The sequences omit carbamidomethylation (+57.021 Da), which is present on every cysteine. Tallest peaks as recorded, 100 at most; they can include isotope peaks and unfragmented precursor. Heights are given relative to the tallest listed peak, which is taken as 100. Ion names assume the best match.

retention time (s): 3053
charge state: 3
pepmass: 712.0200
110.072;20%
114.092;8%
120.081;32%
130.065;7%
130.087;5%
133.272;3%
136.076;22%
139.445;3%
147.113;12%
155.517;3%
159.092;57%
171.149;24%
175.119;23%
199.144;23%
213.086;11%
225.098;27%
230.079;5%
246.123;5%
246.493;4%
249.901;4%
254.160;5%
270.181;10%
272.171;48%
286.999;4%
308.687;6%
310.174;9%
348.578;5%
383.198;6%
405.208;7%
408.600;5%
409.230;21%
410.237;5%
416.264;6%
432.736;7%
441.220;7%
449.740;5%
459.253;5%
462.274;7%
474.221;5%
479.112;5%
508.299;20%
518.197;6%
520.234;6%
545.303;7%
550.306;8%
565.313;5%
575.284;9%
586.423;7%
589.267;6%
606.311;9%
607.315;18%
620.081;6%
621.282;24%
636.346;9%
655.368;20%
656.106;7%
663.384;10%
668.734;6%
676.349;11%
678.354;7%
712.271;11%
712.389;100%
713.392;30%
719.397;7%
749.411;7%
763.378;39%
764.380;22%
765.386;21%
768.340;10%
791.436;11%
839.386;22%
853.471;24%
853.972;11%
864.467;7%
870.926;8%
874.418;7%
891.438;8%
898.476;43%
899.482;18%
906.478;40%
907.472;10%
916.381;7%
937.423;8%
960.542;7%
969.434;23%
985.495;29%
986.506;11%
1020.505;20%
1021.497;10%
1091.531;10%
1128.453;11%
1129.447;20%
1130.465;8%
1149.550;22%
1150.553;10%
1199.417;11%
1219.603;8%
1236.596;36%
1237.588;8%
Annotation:
| m/z | ion |
|---|---|
| 175.12 | y1 |
| 272.17 | y2 |
| 409.23 | y3 |
| 508.30 | y4 |
| 655.37 | y5 |
| 898.48 | y7 |
| 449.74 | y7(2+) |
| 985.50 | y8 |
| 607.32 | b5 |
| 678.35 | b6 |
| 791.44 | b7 |
| 906.48 | b8 |
| 1020.51 | b9 |
| 1149.55 | b10 |
| 575.28 | b10(2+) |
| 1236.60 | b11 |
| 254.16 | y2-18 |
| 441.22 | y7-17(2+) |
| 114.09 | a1 |
| 213.09 | internal-PD |
| 230.08 | internal-DN |
| 110.07 | H immonium |
| 120.08 | F immonium |
| 159.09 | W immonium |
| 410.24 | y3 isotope |
| 899.48 | y7 isotope |
| 986.51 | y8 isotope |
| 1150.55 | b10 isotope |
Match: [+42.0106]-VPRPDALDNESWGFVHPR - 99%
Theoretical neutral mass: 2133.0392 Da | Mass error: -0.5 ppm | Intensity explained: 40% | Cleavages seen: 12 of 17 | Protein's organism: Homo sapiens | Residues the ladder does not order: V1-D5, W12-G13

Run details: The sample was sourced from Homo sapiens. Proteins were cut into peptides with trypsin. The fragmentation method was HCD.